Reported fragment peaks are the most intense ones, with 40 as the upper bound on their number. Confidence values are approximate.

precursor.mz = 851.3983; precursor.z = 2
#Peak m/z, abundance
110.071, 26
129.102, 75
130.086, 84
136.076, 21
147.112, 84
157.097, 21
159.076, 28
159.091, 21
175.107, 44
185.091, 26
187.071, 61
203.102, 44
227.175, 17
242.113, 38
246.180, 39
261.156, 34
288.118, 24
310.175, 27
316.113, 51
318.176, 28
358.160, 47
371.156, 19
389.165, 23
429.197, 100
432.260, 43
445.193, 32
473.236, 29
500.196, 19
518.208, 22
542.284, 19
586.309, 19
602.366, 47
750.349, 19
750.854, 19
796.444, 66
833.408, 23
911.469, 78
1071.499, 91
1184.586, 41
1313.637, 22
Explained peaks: {"110.071": "imm(H)", "129.102": "y1-18", "130.086": "y1-17", "147.112": "y1", "159.076": "int. TG", "159.091": "imm(W)", "175.107": "a2", "185.091": "b2-18", "187.071": "int. GE", "203.102": "b2", "242.113": "b3-18", "246.180": "y2", "288.118": "int. TGE", "316.113": "int. GEE", "371.156": "b4-18", "389.165": "b4", "429.197": "int. GEEL", "432.260": "y3", "500.196": "b5-18", "518.208": "b5", "602.366": "y5", "750.349": "y13^2", "750.854": "y13^2 M+1", "796.444": "y7", "911.469": "y8", "1071.499": "y9", "1184.586": "y10", "1313.637": "y11"}
Leading candidate: TTGEELC(cam)N(deam)GHGLWVK
Est. probability: 0.99
Mods: carbamidomethylation on C7 and deamidation on N8
Molecular formula: C73H112N20O25S
Error: -0.5 ppm
Backbone bonds with an ion: 10 of 14
Protein's organism: Homo sapiens

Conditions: Derived from Homo sapiens. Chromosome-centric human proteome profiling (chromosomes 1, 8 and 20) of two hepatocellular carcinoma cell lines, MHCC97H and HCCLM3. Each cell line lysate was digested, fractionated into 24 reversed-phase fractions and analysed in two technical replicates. Conditions of this sample: run type: fraction series; strain: HCCLM3; material: cells; health: hepatocellular carcinoma; method: Q Exactive, data-dependent LC-MS/MS. The experiment used HCD for fragmentation.